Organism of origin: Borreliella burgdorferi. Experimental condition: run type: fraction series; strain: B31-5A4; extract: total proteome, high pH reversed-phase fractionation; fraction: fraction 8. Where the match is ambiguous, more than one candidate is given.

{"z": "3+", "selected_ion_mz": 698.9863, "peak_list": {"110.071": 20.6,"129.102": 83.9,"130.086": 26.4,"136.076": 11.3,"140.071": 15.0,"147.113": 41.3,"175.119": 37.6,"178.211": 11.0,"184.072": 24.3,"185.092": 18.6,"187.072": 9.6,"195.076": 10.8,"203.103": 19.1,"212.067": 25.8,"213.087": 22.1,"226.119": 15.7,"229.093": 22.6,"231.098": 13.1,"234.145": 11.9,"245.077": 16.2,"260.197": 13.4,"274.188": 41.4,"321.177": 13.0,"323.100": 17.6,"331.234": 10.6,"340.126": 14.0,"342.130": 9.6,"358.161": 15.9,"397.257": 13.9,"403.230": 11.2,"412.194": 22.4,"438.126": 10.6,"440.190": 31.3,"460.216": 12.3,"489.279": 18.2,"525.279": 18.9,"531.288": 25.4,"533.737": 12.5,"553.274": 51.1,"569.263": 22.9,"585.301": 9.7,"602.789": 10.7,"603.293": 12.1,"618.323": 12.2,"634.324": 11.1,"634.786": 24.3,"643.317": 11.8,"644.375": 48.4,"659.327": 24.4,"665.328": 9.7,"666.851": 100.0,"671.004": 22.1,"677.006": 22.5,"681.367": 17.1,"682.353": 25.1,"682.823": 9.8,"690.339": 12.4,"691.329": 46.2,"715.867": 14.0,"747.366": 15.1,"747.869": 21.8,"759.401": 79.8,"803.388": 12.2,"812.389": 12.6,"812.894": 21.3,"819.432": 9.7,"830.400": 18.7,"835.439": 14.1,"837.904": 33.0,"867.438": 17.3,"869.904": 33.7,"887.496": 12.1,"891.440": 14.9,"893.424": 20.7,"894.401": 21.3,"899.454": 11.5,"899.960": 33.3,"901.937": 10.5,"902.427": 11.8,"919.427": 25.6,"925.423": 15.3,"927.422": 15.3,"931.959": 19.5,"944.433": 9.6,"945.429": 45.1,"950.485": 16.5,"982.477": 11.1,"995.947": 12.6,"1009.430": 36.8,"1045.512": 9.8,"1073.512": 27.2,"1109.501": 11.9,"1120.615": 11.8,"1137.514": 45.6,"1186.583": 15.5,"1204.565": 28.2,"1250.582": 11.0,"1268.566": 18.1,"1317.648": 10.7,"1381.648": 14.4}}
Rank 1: NNQDEILMKDM(ox)EEARDK
Probability correct: 99%
Modifications: oxidation on M11
Formula: C83H139N25O34S2
Monoisotopic mass: 2093.9358 Da
Precursor error: +0.6 ppm
Backbone bonds with an ion: 13 of 16
Identified fragments: 129.102 y(1)-H2O; 130.086 y(1)-NH3; 147.113 y(1); 212.067 b(2)-NH3; 229.093 b(2); 340.126 b(3)-NH3; 358.161 int. DEI; 489.279 y(4); 569.263 y(9)++; 602.789 y(10)-CH4SO++; 603.293 y(10)-CH4SO++ isotope; 618.323 y(5); 634.786 y(10)++; 659.327 y(11)-CH4SO++; 691.329 y(11)++; 715.867 y(12)-CH4SO++; 747.366 y(6); 747.869 y(12)++; 803.388 y(13)-H2O++; 812.389 y(13)++; 812.894 y(13)++ isotope; 830.400 y(7)-CH4SO; 837.904 y(14)-CH4SO++; 869.904 y(14)++; 894.401 y(7); 925.423 y(15)-NH3++; 945.429 y(8)-CH4SO; 1009.430 y(8); 1073.512 y(9)-CH4SO; 1137.514 y(9); 1204.565 y(10)-CH4SO; 1268.566 y(10); 1317.648 y(11)-CH4SO; 1381.648 y(11)